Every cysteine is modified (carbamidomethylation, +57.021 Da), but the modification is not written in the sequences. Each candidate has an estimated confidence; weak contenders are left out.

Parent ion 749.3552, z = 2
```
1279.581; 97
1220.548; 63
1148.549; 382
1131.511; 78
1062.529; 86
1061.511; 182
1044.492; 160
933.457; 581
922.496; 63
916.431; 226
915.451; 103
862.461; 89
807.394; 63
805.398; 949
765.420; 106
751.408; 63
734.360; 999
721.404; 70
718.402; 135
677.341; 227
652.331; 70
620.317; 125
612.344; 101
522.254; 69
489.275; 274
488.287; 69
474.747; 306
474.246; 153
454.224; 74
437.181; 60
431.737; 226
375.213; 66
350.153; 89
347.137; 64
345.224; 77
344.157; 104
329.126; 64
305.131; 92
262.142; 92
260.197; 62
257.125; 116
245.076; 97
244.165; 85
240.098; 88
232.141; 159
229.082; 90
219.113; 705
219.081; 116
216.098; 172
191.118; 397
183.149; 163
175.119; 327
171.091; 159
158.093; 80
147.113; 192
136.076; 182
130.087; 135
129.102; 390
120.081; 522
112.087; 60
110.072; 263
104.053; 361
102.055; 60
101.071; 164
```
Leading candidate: FAMSQQAGGMGSLGR (almost certain)
Formula: C61H100N20O20S2; Monoisotopic mass: 1496.6864 Da; Error: +6.3 ppm; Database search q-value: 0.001; Species: Neurospora crassa; Neutral mass: 1496.696 Da; Order taken from the database: F1-A2, G11-S12
Matched peaks:
y8 734.360
y9 805.398
b2 219.113
y10 933.457
imm(F) 120.081
a2 191.118
y12 1148.549
imm(M) 104.053
y1 175.119
y5 489.275
y7 677.341
y10-NH3 916.431
y11 1061.511
internal-SQ 216.098
imm(Q) 101.071
y11-NH3 1044.492
y2 232.141
y6 620.317
internal-MS 219.081
internal-QQ 257.125
internal-SQQ 344.157
y10-H2O 915.451
y13 1279.581
b3 350.153
y1-NH3 158.093
y12-NH3 1131.511
y3 345.224
y11-H2O^2 522.254
internal-MSQ-H2O 329.126
internal-MSQ 347.137
b4 437.181
imm(R-NH3) 112.087

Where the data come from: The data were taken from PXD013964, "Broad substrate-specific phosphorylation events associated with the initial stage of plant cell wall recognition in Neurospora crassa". The sample was taken from Neurospora crassa. Sample conditions: strain: FGSC 2489; genotype: wild type; medium: Vogel's salts, pre-grown on 2% sucrose; treatment: glucomannodextrins; dose: 2 mM; time: 2 minute. Digest: trypsin. Instrument = Q Exactive.